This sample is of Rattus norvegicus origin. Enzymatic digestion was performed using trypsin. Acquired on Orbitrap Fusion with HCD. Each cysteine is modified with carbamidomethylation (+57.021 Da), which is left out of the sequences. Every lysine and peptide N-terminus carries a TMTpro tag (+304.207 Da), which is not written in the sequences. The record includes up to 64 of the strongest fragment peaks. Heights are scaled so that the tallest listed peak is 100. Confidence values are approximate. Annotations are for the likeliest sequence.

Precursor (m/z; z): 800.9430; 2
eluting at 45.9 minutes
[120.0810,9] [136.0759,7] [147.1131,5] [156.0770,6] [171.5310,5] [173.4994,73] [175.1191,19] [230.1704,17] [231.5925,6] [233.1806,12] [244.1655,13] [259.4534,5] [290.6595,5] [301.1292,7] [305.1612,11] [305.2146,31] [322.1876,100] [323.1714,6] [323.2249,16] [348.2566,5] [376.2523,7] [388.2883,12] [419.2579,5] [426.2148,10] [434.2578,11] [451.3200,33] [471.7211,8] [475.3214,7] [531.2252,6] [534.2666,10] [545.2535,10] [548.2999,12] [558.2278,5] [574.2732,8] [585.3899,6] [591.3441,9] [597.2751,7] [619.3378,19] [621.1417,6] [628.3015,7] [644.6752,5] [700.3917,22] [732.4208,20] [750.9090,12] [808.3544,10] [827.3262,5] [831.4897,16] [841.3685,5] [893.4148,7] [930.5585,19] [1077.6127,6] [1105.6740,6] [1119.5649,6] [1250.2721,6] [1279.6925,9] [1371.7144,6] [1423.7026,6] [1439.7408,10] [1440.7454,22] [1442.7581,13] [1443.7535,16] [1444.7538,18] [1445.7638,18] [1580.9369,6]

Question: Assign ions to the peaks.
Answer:
| m/z | ion |
|---|---|
| 175.1191 | y1+ +R |
| 322.1876 | y2+ +F |
| 534.2666 | y4+ +PD |
| 434.2578 | b1+ +E |
| 548.2999 | b2+ +N |
| 619.3378 | b3+ +A |
| 732.4208 | b4+ +I |
| 831.4897 | b5+ +V |
| 930.5585 | b6+ +V |
| 1279.6925 | b9+ +HPD |
| 305.1612 | y2-NH3+ |
| 591.3441 | a3+ |
| 120.0810 | F immonium |
| 305.2146 | cleaved tag |

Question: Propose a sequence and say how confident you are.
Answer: ENAIVVHPDFR
Est. probability: 0.99

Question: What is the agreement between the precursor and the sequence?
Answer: The calculated value is m/z 800.9420, and the resulting error is +1.3 ppm.

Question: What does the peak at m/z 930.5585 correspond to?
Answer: At m/z 930.5585: b6+, corresponding to the first 6 residues (ENAIVV), charge 1+.

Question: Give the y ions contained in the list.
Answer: y1, y2 and y4.

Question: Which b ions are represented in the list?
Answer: b1, b2, b3, b4, b5, b6 and b9.